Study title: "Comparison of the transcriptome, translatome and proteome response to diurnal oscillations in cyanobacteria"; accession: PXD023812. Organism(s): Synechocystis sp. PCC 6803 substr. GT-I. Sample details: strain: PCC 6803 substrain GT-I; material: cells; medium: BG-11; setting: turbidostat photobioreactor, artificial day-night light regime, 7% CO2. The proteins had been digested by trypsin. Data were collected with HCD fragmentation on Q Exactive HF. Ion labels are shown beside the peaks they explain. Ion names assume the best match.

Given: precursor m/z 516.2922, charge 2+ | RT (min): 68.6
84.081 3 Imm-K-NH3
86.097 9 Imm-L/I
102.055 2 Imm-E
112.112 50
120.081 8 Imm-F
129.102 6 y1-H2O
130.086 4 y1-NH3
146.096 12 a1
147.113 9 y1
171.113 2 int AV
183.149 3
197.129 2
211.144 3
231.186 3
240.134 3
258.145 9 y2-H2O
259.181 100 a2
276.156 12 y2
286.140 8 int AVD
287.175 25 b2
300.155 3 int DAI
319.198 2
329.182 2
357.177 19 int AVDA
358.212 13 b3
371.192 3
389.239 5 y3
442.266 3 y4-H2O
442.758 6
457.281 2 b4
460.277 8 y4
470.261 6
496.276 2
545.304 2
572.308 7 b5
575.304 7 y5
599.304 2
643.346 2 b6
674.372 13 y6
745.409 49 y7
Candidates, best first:
- (+26)-FLAVDAIEK	0.80
Precursor neutral mass: 1030.570 Da